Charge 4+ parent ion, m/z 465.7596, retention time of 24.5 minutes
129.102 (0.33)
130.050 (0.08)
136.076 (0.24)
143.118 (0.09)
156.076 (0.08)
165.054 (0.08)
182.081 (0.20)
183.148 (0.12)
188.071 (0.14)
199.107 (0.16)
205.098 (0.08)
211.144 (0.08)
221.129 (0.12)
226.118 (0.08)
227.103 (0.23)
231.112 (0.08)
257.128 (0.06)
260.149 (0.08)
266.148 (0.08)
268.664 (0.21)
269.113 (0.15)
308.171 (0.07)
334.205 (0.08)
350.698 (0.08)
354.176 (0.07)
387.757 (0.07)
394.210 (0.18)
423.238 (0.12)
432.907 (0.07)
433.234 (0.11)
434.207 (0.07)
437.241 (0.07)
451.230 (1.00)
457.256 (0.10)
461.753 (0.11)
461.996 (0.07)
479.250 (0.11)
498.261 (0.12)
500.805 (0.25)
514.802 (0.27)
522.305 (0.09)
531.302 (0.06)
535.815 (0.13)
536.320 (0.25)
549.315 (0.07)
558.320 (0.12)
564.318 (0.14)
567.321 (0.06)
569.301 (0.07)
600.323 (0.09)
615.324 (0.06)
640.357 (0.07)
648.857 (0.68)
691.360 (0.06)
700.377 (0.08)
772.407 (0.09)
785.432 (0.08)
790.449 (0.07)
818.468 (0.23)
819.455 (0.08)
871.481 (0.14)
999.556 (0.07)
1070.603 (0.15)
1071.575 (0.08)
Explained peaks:
* 182.081 = y1
* 269.113 = y2
* 479.250 = y4
* 772.407 = y6
* 871.481 = y7
* 999.556 = y8
* 1070.603 = y9
* 535.815 = y9++
* 600.323 = y10++
* 648.857 = y11++
* 432.907 = y11+++
* 266.148 = b3
* 394.210 = b4
* 451.230 = b5
* 564.318 = b6
* 531.302 = b15+++
* 434.207 = b5-NH3
* 1071.575 = b11-NH3
* 536.320 = a6
* 183.148 = int IP-CO
* 199.107 = int PE-CO
* 211.144 = int IP
* 227.103 = int PE
* 354.176 = int PAQG
* 136.076 = imm(Y)
Candidate peptides:
1) PPAQGIPEAKVRHPLSY (confident, 99%)
PTMs: none
Monoisotopic mass: 1859.0054 Da
Explained intensity: 53%
Bonds covered: 12 of 16
Taxon: Homo sapiens
Measured neutral mass: 1859.009 Da
Order taken from the database: P1-A3, R12-H13, P14-L15

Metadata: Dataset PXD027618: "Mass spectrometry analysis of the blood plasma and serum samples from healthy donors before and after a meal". Organism: Homo sapiens. No protease step here; the peptides were measured undigested. Tandem mass spectra were obtained on Q Exactive HF.